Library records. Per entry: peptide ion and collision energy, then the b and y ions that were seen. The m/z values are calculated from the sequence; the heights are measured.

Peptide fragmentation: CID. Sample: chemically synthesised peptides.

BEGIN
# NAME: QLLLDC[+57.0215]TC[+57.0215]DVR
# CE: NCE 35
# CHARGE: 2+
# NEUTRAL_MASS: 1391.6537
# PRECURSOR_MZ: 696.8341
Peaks
- 242.150 : 641 b2
- 274.187 : 1965 y2
- 355.234 : 1542 b3
- 389.214 : 621 y3
- 405.665 : 99 y6++
- 463.179 : 97 y7++
- 468.318 : 525 b4
- 519.721 : 1564 y8++
- 549.245 : 1398 y4
- 576.263 : 1712 y9++
- 583.345 : 756 b5
- 632.805 : 267 y10++
- 650.293 : 1715 y5
- 743.376 : 136 b6
- 810.323 : 4045 y6
- 844.423 : 171 b7
- 925.350 : 9999 y7
- 1004.454 : 116 b8
- 1038.434 : 4001 y8
- 1119.481 : 1251 b9
- 1151.518 : 2925 y9
- 1218.549 : 360 b10
- 1264.602 : 58 y10
END

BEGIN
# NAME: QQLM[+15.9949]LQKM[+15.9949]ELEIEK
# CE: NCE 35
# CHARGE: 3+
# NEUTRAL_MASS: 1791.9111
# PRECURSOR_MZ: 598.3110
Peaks
- 195.123 : 144 y3++
- 257.124 : 501 b2
- 276.155 : 1345 y2
- 316.187 : 184 y5++
- 370.208 : 464 b3
- 389.239 : 1971 y3
- 443.744 : 760 b7++
- 454.226 : 1626 y7++
- 518.273 : 9999 y8++
- 518.282 : 9999 y4
- 582.302 : 2917 y9++
- 631.366 : 3488 y5
- 638.844 : 6464 y10++
- 702.847 : 1166 b11++
- 712.362 : 5029 y11++
- 758.387 : 507 b6
- 760.409 : 3647 y6
- 768.904 : 3833 y12++
- 823.910 : 937 b13++
- 886.482 : 250 b7
- 907.444 : 2063 y7
- 1035.539 : 242 y8
- 1162.559 : 31 b9
END

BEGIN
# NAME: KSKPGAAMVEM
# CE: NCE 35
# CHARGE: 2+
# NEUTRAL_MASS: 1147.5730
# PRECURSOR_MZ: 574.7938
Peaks
- 216.134 : 1162 b2
- 279.101 : 1283 y2
- 285.174 : 71 b6++
- 320.692 : 104 b7++
- 344.229 : 1979 b3
- 378.169 : 948 y3
- 386.213 : 392 b8++
- 435.747 : 1876 b9++
- 441.282 : 945 b4
- 467.230 : 185 y9++
- 498.303 : 1316 b5
- 500.268 : 9999 b10++
- 509.210 : 2442 y4
- 510.746 : 1385 y10++
- 569.341 : 463 b6
- 580.247 : 82 y5
- 640.378 : 1952 b7
- 651.284 : 2075 y6
- 708.305 : 355 y7
- 771.418 : 3122 b8
- 805.358 : 4970 y8
- 870.487 : 8451 b9
- 933.453 : 954 y9
- 999.529 : 1712 b10
- 1020.485 : 3530 y10
END

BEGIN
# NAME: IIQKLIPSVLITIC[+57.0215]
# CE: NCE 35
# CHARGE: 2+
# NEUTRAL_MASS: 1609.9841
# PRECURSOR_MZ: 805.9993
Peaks
- 227.175 : 20 b2
- 292.133 : 334 y2
- 355.234 : 199 b3
- 393.180 : 668 y3
- 447.295 : 24 b8++
- 483.329 : 527 b4
- 506.264 : 538 y4
- 553.371 : 691 b10++
- 596.413 : 870 b5
- 609.913 : 894 b11++
- 619.348 : 1533 y5
- 660.437 : 1531 b12++
- 692.915 : 674 y12++
- 709.497 : 9999 b6
- 716.979 : 551 b13++
- 718.417 : 309 y6
- 749.457 : 449 y13++
- 893.582 : 149 b8
- 902.502 : 7665 y8
- 992.650 : 1938 b9
- 1015.586 : 488 y9
- 1105.734 : 849 b10
- 1128.670 : 171 y10
- 1218.818 : 1947 b11
- 1256.765 : 99 y11
- 1319.866 : 851 b12
- 1384.823 : 204 y12
- 1432.950 : 280 b13
END

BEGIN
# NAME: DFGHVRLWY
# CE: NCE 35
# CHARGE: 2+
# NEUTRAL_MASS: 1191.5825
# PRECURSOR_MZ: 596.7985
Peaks
- 182.081 : 692 y1
- 229.095 : 40 b4++
- 263.103 : 191 b2
- 319.176 : 26 y4++
- 320.124 : 98 b3
- 356.680 : 352 b6++
- 368.160 : 862 y2
- 413.222 : 996 b7++
- 437.240 : 2636 y6++
- 457.183 : 1692 b4
- 465.751 : 4221 y7++
- 481.245 : 275 y3
- 506.262 : 9999 b8++
- 539.285 : 6249 y8++
- 556.251 : 1559 b5
- 637.346 : 2588 y4
- 712.353 : 924 b6
- 736.414 : 3100 y5
- 825.437 : 2502 b7
- 873.473 : 451 y6
- 930.494 : 1125 y7
- 1011.516 : 934 b8
END